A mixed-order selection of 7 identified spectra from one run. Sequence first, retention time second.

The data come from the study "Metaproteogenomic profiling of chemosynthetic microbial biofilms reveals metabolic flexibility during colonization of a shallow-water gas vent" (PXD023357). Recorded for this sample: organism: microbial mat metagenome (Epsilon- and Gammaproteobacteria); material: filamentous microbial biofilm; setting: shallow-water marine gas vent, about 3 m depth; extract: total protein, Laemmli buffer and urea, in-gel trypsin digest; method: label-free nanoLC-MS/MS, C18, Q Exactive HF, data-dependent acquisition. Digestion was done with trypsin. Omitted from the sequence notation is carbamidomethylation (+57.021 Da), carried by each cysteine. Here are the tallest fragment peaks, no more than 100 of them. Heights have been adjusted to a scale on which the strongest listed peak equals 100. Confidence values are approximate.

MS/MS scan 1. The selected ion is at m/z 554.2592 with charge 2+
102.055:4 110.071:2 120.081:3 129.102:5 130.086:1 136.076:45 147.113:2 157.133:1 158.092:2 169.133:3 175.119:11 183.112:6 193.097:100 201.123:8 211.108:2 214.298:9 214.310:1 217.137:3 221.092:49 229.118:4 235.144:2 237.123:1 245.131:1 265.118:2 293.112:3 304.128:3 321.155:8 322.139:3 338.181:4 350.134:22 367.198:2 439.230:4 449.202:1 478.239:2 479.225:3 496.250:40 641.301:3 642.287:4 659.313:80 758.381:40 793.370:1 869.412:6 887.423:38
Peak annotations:
mz,ion
175.12,y1 +R
338.18,y2 +Y
439.23,y3 +T
496.25,y4 +G
659.31,y5 +Y
758.38,y6 +V
887.42,y7 +E
221.09,b2 +GY
350.13,b3 +E
449.20,b4 +V
158.09,y1-NH3
321.16,y2-NH3
478.24,y4-H2O
479.23,y4-NH3
641.30,y5-H2O
642.29,y5-NH3
869.41,y7-H2O
193.10,a2
322.14,a3
201.12,internal EV-CO
211.11,internal EV-H2O
229.12,internal EV
237.12,internal TY-CO
265.12,internal TY
293.11,internal YE
102.06,immonium E
136.08,immonium Y
Rank 1: GYEVYGTYR, confident, 99%
Recorded at 62.7 min

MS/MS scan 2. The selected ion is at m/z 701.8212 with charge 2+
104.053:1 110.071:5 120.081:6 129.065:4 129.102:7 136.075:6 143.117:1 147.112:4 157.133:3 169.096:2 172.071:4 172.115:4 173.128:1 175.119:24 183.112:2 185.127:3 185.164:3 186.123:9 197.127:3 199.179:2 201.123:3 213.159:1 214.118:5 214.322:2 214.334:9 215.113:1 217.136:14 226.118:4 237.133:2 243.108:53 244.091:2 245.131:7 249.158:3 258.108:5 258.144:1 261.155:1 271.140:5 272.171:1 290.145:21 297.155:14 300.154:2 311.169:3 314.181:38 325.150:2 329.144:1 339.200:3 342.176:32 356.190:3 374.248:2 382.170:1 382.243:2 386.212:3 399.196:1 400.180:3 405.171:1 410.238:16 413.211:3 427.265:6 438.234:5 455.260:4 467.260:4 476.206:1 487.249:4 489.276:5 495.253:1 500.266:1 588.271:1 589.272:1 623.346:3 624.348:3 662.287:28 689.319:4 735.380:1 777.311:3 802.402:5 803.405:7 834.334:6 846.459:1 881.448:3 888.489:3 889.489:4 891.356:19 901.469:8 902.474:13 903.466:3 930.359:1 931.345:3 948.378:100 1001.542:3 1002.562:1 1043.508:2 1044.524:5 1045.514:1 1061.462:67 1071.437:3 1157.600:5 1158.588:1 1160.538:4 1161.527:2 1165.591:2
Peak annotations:
mz,ion
175.12,y1 +R
290.15,y2 +D
405.17,y3 +D
476.21,y4 +A
662.29,y5 +W
777.31,y6 +D
834.33,y7 +G
891.36,y8 +G
948.38,y9 +G
1061.46,y10 +I
1160.54,y11 +V
129.07,b2 +AG
243.11,b3 +N
342.18,b4 +V
455.26,b5 +I
930.36,y9-H2O
931.35,y9-NH3
325.15,b4-NH3
438.23,b5-NH3
495.25,b6-NH3
215.11,a3
314.18,a4
427.27,a5
172.07,internal GN
185.16,internal VI-CO
186.12,internal NV-CO
213.16,internal VI
214.12,internal NV
271.14,internal GNV
Rank 1: AGNVIGGGDWADDR, confident, 99%
Recorded at 78.0 min

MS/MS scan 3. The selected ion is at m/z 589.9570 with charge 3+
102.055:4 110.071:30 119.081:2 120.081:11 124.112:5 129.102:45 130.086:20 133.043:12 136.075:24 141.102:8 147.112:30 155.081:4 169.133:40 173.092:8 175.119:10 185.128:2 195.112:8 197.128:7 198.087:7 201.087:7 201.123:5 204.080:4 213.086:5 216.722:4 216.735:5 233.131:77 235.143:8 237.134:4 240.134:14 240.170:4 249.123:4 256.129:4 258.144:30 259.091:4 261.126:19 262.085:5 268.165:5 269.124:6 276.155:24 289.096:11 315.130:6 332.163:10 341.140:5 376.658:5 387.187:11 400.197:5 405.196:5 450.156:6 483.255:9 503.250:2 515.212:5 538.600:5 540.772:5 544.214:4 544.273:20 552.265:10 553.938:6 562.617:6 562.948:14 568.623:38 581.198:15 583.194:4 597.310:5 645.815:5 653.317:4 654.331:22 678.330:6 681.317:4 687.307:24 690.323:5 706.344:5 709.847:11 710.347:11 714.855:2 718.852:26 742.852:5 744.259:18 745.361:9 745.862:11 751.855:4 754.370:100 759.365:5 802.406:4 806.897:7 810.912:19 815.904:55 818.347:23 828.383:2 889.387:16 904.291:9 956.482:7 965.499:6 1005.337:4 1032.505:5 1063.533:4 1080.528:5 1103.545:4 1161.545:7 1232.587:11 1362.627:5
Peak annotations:
mz,ion
147.11,y1 +K
276.16,y2 +E
405.20,y3 +E
552.27,y4 +F
965.50,y7 +REK
483.26,y7(2+)
1080.53,y8 +D
540.77,y8(2+)
597.31,y9(2+) +I
654.33,y10(2+) +N
718.85,y11(2+) +E
754.37,y12(2+) +A
503.25,y12(3+)
810.91,y13(2+) +L
261.13,b2 +M[Oxidation]L
332.16,b3 +A
129.10,y1-H2O
130.09,y1-NH3
258.14,y2-H2O
387.19,y3-H2O
645.82,y10-NH3(2+)
709.85,y11-H2O(2+)
745.36,y12-H2O(2+)
745.86,y12-NH3(2+)
802.41,y13-NH3(2+)
197.13,b2-CH4SO
268.17,b3-CH4SO
233.13,a2
568.62,precursor-CH4SO(3+)
173.09,internal AE-CO
185.13,internal LA
201.09,internal AE
259.09,internal EE
315.13,internal AEN
102.06,immonium E
120.08,immonium F
710.35,y11-H2O(2+)+i
Rank 1: M[Oxidation]LAENIDREKFEEK, confident, 99%
Recorded at 55.4 min

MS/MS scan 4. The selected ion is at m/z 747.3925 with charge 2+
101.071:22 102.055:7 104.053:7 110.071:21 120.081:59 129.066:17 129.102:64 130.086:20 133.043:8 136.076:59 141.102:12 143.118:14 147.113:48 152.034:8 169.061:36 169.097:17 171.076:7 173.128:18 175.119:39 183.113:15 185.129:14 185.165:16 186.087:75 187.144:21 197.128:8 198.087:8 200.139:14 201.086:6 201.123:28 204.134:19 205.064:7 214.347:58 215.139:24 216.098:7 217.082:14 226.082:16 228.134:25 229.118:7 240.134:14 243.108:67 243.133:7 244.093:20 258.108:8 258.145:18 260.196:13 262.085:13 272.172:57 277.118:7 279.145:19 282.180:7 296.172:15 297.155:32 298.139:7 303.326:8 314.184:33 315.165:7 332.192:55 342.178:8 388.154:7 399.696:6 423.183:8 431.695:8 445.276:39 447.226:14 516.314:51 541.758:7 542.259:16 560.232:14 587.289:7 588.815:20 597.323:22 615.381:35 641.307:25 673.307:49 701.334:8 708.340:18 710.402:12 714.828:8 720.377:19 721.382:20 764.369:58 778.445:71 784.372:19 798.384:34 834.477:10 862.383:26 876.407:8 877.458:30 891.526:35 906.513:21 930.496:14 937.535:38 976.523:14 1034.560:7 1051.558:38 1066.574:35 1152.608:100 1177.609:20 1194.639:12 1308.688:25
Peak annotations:
mz,ion
147.11,y1 +K
332.19,y3 +GQ
445.28,y4 +I
516.31,y5 +A
615.38,y6 +V
778.45,y7 +Y
891.53,y8 +I
1051.56,y9 +C
1152.61,y10 +T
1308.69,y12 +GV
186.09,b2 +GQ
243.11,b3 +G
342.18,b4 +V
129.10,y1-H2O
130.09,y1-NH3
258.15,y2-NH3
314.18,y3-H2O
315.17,y3-NH3
169.06,b2-NH3
226.08,b3-NH3
862.38,b8-NH3
101.07,immonium Q
133.04,immonium C(cam)
136.08,immonium Y
Rank 1: GQGVTCIYVAIGQK, confident, 99%
Recorded at 110.9 min

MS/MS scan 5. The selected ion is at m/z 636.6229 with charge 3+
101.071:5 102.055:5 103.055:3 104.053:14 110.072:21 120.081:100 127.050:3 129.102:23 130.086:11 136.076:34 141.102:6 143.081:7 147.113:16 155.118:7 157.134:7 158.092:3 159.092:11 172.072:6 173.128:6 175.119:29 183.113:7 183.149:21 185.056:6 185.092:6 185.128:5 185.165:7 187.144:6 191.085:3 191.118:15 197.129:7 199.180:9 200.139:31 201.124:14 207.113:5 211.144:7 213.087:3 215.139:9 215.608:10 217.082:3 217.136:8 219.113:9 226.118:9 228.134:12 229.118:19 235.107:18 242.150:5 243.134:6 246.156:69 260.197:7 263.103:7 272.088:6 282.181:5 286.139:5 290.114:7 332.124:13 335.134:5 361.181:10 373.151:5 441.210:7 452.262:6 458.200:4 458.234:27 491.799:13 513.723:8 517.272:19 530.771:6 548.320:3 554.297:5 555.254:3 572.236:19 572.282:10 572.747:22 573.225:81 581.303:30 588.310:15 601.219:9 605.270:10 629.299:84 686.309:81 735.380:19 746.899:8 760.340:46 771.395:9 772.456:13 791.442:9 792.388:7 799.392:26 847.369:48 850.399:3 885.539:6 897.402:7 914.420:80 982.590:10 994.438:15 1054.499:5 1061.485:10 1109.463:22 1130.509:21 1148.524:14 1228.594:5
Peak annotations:
mz,ion
175.12,y1 +R
246.16,y2 +A
361.18,y3 +D
458.23,y4 +P
572.28,y5 +N
629.30,y6 +G
760.34,y7 +M
847.37,y8 +S
994.44,y9 +F
1109.46,y10 +D
458.20,b4
573.23,b5 +D
686.31,b6 +I
799.39,b7 +I
914.42,b8 +D
1061.49,b9 +F
1148.52,b10 +S
158.09,y1-NH3
441.21,y4-NH3
555.25,y5-NH3
897.40,b8-NH3
1130.51,b10-H2O
771.40,a7
172.07,internal GN
185.09,internal PD-CO
201.12,internal DI-CO
207.11,internal FS-CO
213.09,internal PD
229.12,internal DI
235.11,internal FS
263.10,internal DF
102.06,immonium E
104.05,immonium M
120.08,immonium F
Rank 1: RDGEDIIDFSMGNPDAR, confident, 99%
Recorded at 119.3 min

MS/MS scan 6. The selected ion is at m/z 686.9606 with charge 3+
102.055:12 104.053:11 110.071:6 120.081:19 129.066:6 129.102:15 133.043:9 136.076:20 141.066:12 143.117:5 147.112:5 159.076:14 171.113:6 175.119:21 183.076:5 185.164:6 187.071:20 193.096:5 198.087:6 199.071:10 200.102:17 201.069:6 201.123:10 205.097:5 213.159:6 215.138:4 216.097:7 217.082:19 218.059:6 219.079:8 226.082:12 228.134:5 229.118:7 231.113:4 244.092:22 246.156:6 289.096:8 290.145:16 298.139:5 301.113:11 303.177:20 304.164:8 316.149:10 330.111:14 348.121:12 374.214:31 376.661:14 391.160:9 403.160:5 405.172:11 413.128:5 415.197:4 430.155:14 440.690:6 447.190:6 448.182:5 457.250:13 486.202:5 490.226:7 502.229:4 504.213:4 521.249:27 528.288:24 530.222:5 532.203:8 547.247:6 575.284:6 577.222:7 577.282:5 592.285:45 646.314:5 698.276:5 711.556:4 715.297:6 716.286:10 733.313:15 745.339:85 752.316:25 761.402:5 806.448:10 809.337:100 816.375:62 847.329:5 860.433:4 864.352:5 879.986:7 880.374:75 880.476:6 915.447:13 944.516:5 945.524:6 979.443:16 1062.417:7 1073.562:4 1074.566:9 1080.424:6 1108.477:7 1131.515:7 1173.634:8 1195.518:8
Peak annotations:
mz,ion
175.12,y1 +R
246.16,y2 +A
303.18,y3 +G
374.21,y4 +A
521.25,y5 +M[Oxidation]
592.29,y6 +A
752.32,y7 +C
376.66,y7(2+)
809.34,y8 +G
405.17,y8(2+)
880.37,y9 +A
440.69,y9(2+)
979.44,y10 +V
490.23,y10(2+)
1108.48,y11 +E
1195.52,y12 +S
187.07,b2 +GE
301.11,b3 +N
430.16,b4 +E
577.22,b5 +F
733.31,b7 +GV
864.35,b8 +M
1080.42,b10 +SE
457.25,y5-CH4SO
528.29,y6-CH4SO
745.34,y8-CH4SO
816.38,y9-CH4SO
915.45,y10-CH4SO
1131.52,y12-CH4SO
413.13,b4-NH3
715.30,b7-H2O
716.29,b7-NH3
847.33,b8-NH3
1062.42,b10-H2O
159.08,a2
129.07,internal AG
143.12,internal VA-CO
171.11,internal VA
199.07,internal SE-H2O
200.10,internal AGA
201.07,internal MS-H2O
201.12,internal EV-CO
205.10,internal FG
216.10,internal EN-CO
217.08,internal SE
218.06,internal GC
219.08,internal MS
226.08,internal EN-H2O
228.13,internal VAG
229.12,internal EV
244.09,internal EN
289.10,internal AGC
298.14,internal SEV-H2O
304.16,internal FGV
316.15,internal SEV
330.11,internal MSE-H2O
348.12,internal MSE
391.16,internal NEF
447.19,internal VMSE
448.18,internal NEFG
102.06,immonium E
104.05,immonium M
120.08,immonium F
133.04,immonium C(cam)
Rank 1: GENEFGVMSEVAGCAM[Oxidation]AGAR, confident, 99%
Recorded at 124.7 min

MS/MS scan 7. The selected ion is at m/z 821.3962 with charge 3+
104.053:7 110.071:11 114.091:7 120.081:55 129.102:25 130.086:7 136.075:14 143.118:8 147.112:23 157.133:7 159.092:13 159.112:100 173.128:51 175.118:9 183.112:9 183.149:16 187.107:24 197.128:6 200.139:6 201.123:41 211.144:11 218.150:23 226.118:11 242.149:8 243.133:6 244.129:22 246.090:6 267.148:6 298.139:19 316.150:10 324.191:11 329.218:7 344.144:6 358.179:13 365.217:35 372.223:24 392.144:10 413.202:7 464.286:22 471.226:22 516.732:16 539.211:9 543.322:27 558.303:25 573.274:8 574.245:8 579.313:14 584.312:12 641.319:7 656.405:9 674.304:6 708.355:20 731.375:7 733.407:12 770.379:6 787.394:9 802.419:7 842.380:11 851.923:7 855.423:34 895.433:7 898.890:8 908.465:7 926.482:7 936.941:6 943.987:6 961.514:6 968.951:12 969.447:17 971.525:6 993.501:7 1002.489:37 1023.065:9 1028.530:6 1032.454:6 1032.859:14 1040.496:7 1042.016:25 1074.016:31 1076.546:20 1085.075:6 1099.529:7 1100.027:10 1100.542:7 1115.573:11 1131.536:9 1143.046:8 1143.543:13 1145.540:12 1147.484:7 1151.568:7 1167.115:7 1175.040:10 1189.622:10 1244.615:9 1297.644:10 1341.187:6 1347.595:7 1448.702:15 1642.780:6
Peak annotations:
mz,ion
147.11,y1 +K
218.15,y2 +A
365.22,y3 +F
183.11,y3(2+)
464.29,y4 +V
579.31,y5 +D
708.36,y6 +E
855.42,y7 +F
1002.49,y8 +F
1115.57,y9 +I
1244.62,y10 +E
1448.70,y12 +GF
1642.78,y14 +GH
895.43,y15(2+) +F
968.95,y16(2+) +M[Oxidation]
1074.02,y18(2+) +PI
1131.54,y19(2+) +D
1175.04,y20(2+) +S
201.12,b2 +IS
316.15,b3 +D
413.20,b4 +P
1347.60,b12
674.30,b12(2+)
129.10,y1-H2O
130.09,y1-NH3
200.14,y2-H2O
1042.02,y18-CH4SO(2+)
1099.53,y19-CH4SO(2+)
1143.05,y20-CH4SO(2+)
298.14,b3-H2O
173.13,a2
183.15,internal PI-CO
211.14,internal PI
243.13,internal EI
344.14,internal EDV
358.18,internal PIM[Oxidation]
392.14,internal FED
539.21,internal FFED
104.05,immonium M
110.07,immonium H
120.08,immonium F
969.45,y16(2+)+i
1100.03,y19-CH4SO(2+)+i
1143.54,y20-CH4SO(2+)+i
Rank 1: ISDPIM[Oxidation]FGHGFEIFFEDVFAK, confident, 99%
Recorded at 166.4 min